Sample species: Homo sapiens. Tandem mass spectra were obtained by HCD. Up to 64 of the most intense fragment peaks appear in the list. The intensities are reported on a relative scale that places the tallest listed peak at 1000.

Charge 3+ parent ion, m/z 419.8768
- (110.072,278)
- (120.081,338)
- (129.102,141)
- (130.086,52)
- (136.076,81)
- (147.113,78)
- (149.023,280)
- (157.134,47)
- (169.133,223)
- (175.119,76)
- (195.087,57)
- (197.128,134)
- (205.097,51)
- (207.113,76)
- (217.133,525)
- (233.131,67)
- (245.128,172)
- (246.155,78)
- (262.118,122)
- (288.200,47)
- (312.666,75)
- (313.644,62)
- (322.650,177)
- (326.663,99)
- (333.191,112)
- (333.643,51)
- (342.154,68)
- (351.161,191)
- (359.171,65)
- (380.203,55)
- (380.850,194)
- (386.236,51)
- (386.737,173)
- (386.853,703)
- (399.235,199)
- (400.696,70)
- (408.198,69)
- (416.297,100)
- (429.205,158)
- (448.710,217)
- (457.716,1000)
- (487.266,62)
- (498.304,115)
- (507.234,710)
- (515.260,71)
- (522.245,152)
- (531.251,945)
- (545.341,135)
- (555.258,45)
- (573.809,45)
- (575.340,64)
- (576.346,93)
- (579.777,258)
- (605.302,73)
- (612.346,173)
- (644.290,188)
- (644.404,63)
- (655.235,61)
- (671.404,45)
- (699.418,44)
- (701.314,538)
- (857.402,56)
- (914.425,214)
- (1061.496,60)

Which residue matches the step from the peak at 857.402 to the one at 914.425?
The interval measures 57.023 and matches glycine (G), residue mass 57.021.

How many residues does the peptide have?
Length: 13 residues.

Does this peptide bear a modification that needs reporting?
No.

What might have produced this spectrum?
- VPFGGVGHSGMGR | 0.99

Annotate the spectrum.
175.119 y1, 507.234 y5, 644.290 y6, 322.650 y6(2+), 701.314 y7, 351.161 y7(2+), 400.696 y8(2+), 857.402 y9, 429.205 y9(2+), 914.425 y10, 457.716 y10(2+), 1061.496 y11, 531.251 y11(2+), 579.777 y12(2+), 386.853 y12(3+), 197.128 b2, 313.644 y6-H2O(2+), 342.154 y7-H2O(2+), 448.710 y10-H2O(2+), 522.245 y11-H2O(2+), 169.133 a2, 195.087 int GH, 205.097 int FG, 217.133 int PF-CO, 245.128 int PF, 262.118 int FGG, 359.171 int PFGG, 515.260 int PFGGVG, 110.072 Imm-H, 120.081 Imm-F